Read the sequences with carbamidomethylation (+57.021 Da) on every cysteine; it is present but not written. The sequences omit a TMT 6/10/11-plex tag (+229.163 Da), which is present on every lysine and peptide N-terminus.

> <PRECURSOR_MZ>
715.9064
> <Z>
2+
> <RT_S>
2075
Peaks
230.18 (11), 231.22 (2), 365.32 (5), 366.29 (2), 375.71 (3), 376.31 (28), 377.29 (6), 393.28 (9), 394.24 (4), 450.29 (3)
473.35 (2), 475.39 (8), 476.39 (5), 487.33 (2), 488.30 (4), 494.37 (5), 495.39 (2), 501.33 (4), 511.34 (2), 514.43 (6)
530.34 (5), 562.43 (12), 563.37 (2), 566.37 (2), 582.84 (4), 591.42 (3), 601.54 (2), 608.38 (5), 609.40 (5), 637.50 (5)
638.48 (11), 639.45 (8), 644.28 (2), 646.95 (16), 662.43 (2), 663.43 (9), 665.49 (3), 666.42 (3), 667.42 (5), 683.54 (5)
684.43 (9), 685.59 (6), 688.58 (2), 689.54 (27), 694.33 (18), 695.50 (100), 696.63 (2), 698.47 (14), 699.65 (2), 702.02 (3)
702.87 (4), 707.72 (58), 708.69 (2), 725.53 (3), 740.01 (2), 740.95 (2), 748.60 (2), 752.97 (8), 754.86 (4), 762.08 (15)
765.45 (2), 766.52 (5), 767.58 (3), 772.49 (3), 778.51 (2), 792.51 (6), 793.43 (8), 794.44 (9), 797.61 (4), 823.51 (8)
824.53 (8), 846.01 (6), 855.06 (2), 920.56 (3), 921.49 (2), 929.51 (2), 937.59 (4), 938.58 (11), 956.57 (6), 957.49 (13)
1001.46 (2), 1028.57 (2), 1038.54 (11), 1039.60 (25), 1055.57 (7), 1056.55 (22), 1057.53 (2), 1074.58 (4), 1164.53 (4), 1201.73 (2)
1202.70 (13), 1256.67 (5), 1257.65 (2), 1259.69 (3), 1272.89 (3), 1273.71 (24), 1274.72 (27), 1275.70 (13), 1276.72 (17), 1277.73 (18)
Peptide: YTNGQYVK
Estimated confidence: 0.99
Precursor error: +0.8 ppm | Matched intensity: 19% | Bond coverage: 7 of 7 | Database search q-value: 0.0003 | Protein match: FK506-binding protein 15 (FKBP15, Q5T1M5) | Organism: Homo sapiens
Fragment matches: 365.32 (a1), 376.31 (y1), 377.29 (y1 13C), 393.28 (b1), 475.39 (y2), 494.37 (b2), 591.42 (b3-17), 608.38 (b3), 638.48 (y3), 665.49 (b4), 765.45 (a5), 766.52 (y4), 767.58 (y4 13C), 793.43 (b5), 823.51 (y5), 920.56 (y6-17), 937.59 (y6), 938.58 (b6-18), 956.57 (b6), 1038.54 (y7 or b7-17), 1055.57 (b7)

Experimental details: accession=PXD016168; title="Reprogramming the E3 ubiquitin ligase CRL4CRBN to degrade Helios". The sample analysed here came from Homo sapiens. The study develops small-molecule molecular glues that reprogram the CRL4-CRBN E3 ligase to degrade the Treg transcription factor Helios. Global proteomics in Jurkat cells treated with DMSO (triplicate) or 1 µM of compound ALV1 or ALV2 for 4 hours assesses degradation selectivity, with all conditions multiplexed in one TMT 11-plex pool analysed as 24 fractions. Sample details: run type: fraction series; strain: Jurkat; material: cells; health: T-cell acute lymphoblastic leukemia cell line; time: 4 hours; tmt channels: vehicle (DMSO) x3, ALV1 1 µM, ALV2 1 µM; fraction: 9. The proteins had been digested by trypsin. Measured on Orbitrap Fusion Lumos (CID). Fragment tolerance: 0.5 m/z.